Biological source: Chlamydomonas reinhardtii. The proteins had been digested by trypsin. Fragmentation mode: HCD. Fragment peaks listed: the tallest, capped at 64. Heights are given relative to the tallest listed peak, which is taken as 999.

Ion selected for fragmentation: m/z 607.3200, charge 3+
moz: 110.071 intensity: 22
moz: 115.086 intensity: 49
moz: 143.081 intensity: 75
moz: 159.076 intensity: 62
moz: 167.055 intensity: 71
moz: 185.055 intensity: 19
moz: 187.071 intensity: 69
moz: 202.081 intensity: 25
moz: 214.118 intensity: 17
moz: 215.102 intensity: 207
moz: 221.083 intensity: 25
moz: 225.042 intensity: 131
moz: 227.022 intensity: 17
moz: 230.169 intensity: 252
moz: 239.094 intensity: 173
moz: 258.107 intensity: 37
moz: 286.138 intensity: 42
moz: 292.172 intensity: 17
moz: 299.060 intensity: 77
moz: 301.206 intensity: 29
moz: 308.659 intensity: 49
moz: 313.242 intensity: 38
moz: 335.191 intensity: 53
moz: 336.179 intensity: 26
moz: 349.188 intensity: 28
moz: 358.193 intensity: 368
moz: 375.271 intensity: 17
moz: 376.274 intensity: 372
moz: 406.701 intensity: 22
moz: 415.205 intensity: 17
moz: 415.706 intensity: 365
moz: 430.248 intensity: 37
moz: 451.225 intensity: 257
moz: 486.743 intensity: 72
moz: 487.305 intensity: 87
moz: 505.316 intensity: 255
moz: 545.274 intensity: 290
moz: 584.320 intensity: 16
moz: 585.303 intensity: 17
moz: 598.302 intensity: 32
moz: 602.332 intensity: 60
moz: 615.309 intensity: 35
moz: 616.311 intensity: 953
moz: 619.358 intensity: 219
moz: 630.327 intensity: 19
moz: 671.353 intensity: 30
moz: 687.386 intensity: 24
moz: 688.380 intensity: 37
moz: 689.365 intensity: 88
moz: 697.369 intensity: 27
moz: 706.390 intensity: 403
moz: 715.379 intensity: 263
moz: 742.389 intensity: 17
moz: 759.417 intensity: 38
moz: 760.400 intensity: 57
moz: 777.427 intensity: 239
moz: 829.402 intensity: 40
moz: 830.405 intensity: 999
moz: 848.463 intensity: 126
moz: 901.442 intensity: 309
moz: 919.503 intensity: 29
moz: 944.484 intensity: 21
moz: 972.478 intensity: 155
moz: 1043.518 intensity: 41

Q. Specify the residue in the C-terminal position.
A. The residue is lysine (K).

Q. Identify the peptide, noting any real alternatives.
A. (tmt)-AEDAVDAAAASNEK(tmt), probability 0.99

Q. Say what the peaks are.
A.
internal AA-CO 115.086
internal AA 143.081
internal AS 159.076
internal DA 187.071
internal SN 202.081
internal AAA 214.118
internal VD 215.102
tag ion 230.169
internal DAA 258.107
internal DAV 286.138
b1 301.206
y1 376.274
b2 430.248
y2-H2O 487.305
y2 505.316
b3 545.274
b4-H2O 598.302
y3-NH3 602.332
b4 616.311
y3 619.358
a5 687.386
y4-H2O 688.380
y4-NH3 689.365
b5-H2O 697.369
y4 706.390
b5 715.379
y5-H2O 759.417
y5-NH3 760.400
y5 777.427
b6 830.405
y6 848.463
b7 901.442
y7 919.503
a8 944.484
b8 972.478
b9 1043.518

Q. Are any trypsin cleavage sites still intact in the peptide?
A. Zero.